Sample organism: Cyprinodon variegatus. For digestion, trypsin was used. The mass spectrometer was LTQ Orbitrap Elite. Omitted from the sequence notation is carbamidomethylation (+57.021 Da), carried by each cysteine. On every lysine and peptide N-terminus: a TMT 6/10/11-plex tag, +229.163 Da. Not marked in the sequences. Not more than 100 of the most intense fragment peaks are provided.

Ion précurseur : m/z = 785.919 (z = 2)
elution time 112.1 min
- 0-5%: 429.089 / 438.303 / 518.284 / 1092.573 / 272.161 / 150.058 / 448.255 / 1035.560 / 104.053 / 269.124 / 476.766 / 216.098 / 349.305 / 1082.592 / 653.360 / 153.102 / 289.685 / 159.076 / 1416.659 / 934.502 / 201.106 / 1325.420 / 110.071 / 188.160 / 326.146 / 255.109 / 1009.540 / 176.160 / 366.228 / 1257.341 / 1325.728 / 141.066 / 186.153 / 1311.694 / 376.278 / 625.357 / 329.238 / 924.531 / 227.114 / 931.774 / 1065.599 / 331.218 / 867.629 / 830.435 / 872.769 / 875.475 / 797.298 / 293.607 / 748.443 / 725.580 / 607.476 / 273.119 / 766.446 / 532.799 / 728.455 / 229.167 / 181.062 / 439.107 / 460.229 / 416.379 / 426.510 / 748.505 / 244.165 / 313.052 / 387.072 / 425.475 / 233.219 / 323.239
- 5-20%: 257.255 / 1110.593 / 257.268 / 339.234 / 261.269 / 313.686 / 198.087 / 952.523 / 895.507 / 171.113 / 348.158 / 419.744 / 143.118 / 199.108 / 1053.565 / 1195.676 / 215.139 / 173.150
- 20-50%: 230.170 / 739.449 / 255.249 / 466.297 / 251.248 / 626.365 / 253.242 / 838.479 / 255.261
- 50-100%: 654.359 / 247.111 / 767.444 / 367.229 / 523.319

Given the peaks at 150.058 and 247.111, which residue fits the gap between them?
Spacing 97.053 -> proline (P), residue mass 97.053.

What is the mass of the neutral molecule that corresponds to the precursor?
(m/z − 1.00728) × 2 = 1569.823 Da.

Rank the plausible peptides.
HVGMIAGGTGITPM
ID confidence: almost certain, 99%
Alternative assignments: none

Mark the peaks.
Imm-M at 104.053 | Imm-H at 110.071 | internal GT-H2O at 141.066 | internal GI-CO at 143.118 | y1 at 150.058 | internal GT at 159.076 | internal GI at 171.113 | internal GGT-H2O at 198.087 | internal TP at 199.108 | internal IT at 215.139 | internal GGT at 216.098 | cleaved tag at 230.170 | y2 at 247.111 | internal TGI at 272.161 | internal GGTG at 273.119 | a1 at 339.234 | y3 at 348.158 | b1 at 367.229 | a2 at 438.303 | b7²⁺ at 448.255 | b2 at 466.297 | b8²⁺ at 476.766 | b9-H2O²⁺ at 518.284 | b3 at 523.319 | a4 at 626.365 | b4 at 654.359 | a5 at 739.449 | b5 at 767.444 | b6 at 838.479 | b7 at 895.507 | a8 at 924.531 | b8 at 952.523 | b9-H2O at 1035.560 | b9 at 1053.565 | a10 at 1082.592 | b10-H2O at 1092.573 | b10 at 1110.593

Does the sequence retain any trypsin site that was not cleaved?
No missed cleavages.

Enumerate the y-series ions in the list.
y1, y2 and y3.

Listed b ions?
b1, b2, b3, b4, b5, b6, b7, b8, b9 and b10.

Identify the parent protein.
NADH-cytochrome b5 reductase (A0A3Q2EK63), residues 177 to 190 (not unique: other genes encoding it, 1).